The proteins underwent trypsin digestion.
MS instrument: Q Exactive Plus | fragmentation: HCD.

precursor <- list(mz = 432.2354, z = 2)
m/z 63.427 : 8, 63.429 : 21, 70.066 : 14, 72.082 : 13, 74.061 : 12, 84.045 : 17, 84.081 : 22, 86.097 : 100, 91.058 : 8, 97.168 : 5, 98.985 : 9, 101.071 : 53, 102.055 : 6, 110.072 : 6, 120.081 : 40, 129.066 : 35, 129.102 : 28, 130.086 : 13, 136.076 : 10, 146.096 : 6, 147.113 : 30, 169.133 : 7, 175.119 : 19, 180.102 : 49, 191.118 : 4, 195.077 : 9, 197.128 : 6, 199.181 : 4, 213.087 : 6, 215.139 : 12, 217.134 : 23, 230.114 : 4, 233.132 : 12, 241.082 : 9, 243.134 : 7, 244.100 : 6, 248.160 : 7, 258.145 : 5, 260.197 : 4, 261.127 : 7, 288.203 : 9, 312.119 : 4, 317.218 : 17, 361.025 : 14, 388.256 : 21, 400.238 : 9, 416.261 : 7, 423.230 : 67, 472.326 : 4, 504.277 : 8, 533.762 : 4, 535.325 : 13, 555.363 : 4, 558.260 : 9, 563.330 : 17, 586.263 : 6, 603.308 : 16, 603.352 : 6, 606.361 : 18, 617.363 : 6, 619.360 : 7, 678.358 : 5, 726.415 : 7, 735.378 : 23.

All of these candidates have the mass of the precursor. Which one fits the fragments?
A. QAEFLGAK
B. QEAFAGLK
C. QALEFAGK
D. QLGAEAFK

Answer B: QEAFAGLK. Matches (b and y ions) = 3 for A, 6 for B, 1 for C and 1 for D.

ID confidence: confident, 99%
Peak annotations: 147.113 y1 +K, 260.197 y2 +L, 317.218 y3 +G, 388.256 y4 +A, 535.325 y5 +F, 606.361 y6 +A, 129.102 y1-18, 130.086 y1-17, 241.082 b2-17, 312.119 b3-17, 586.263 b6-18, 101.071 a1, 230.114 a2, 423.230 precursor-18^2, 84.045 imm E-18, 84.081 imm K-17, 86.097 imm L/I, 102.055 imm E, 120.081 imm F
Probable second peptide in the scan: GAGDFQLR/2 at m/z 432.22, with 129.066 b2, 175.119 y1, 288.203 y2, 416.261 y3, 563.330 y4, 678.358 y5, 735.378 y6